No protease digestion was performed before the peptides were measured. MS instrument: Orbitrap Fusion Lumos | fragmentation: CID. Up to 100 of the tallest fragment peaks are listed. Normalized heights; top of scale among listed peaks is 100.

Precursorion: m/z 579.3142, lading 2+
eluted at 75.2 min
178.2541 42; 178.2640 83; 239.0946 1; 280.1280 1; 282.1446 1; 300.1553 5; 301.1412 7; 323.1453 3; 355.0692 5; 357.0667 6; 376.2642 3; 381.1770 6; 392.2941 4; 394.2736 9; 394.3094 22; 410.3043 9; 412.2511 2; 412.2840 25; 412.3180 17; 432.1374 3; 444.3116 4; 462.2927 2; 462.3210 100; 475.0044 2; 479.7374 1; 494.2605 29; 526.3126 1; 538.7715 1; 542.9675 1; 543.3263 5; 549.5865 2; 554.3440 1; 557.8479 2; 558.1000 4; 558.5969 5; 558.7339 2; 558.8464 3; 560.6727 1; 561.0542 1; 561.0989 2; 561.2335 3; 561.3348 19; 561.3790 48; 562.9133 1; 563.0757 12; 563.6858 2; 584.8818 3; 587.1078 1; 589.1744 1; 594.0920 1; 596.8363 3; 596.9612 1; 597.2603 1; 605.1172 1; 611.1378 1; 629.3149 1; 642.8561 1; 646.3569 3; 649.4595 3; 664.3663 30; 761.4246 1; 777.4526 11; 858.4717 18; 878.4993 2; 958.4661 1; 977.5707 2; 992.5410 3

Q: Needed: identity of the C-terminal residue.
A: Phenylalanine, i.e. F.

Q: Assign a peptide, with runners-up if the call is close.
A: EVAPPGLITNF
ID confidence: firm, 99%

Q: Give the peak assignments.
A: [(280.1280, "y(2)"), (381.1770, "y(3)"), (761.4246, "y(7)"), (858.4717, "y(8)"), (300.1553, "b(3)"), (494.2605, "b(5)"), (664.3663, "b(7)"), (777.4526, "b(8)"), (878.4993, "b(9)"), (992.5410, "b(10)"), (282.1446, "b(3)-H2O"), (646.3569, "b(7)-H2O")]

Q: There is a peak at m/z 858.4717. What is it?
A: At m/z 858.4717 the ion is y(8), which denotes the last 8 residues (PPGLITNF), charge 1+.

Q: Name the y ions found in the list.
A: y2, y3, y7 and y8.

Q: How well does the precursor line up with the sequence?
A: Using the theoretical m/z of 579.3137, one obtains an error of +0.9 ppm.